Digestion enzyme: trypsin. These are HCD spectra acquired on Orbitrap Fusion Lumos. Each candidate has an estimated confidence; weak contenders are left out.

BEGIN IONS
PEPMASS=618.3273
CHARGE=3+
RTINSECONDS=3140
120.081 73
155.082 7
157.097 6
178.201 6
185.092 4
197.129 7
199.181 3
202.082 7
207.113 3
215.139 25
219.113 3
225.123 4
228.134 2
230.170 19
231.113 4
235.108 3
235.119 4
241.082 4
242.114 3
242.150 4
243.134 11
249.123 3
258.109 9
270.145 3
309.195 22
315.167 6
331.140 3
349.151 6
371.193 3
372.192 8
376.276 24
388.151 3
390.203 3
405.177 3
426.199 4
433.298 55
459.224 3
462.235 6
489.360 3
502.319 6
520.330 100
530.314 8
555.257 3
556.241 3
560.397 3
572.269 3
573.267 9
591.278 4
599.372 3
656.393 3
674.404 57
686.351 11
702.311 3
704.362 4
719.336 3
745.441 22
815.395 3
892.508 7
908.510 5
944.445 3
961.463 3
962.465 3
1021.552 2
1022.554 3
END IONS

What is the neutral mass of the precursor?
1851.960 Da, from (m/z − 1.00728) × 3.

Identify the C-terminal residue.
Lysine, i.e. K.

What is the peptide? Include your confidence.
ELFSNLQEFAGPSGK[TMT6plex] (0.99)

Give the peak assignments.
* 120.08 = imm(F)
* 155.08 = int. GP
* 157.10 = int. PS-CO
* 185.09 = int. PS
* 202.08 = int. SN
* 207.11 = int. FS-CO
* 215.14 = a2
* 219.11 = int. FA
* 225.12 = b2-H2O
* 228.13 = int. NL
* 230.17 = cleaved tag
* 235.11 = int. FS
* 242.11 = int. GPS
* 242.15 = int. LQ
* 243.13 = b2
* 258.11 = int. QE
* 309.20 = y4++
* 315.17 = int. SNL
* 331.14 = int. FSN-H2O
* 349.15 = int. FSN
* 371.19 = int. LQE
* 372.19 = b3-H2O
* 376.28 = y1
* 390.20 = b3
* 405.18 = int. QEF
* 433.30 = y2
* 459.22 = b4-H2O
* 462.24 = int. LFSN
* 502.32 = y3-H2O
* 520.33 = y3
* 573.27 = b5-H2O
* 591.28 = b5
* 599.37 = y4-H2O
* 656.39 = y5-H2O
* 674.40 = y5
* 686.35 = b6-H2O
* 704.36 = b6
* 745.44 = y6
* 815.40 = b7-NH3
* 892.51 = y7
* 944.45 = b8-NH3
* 961.46 = b8
* 962.47 = b8 isotope
* 1021.55 = y8
* 1022.55 = y8 isotope

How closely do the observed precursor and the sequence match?
The computed m/z is 618.3263; the error is therefore +1.7 ppm.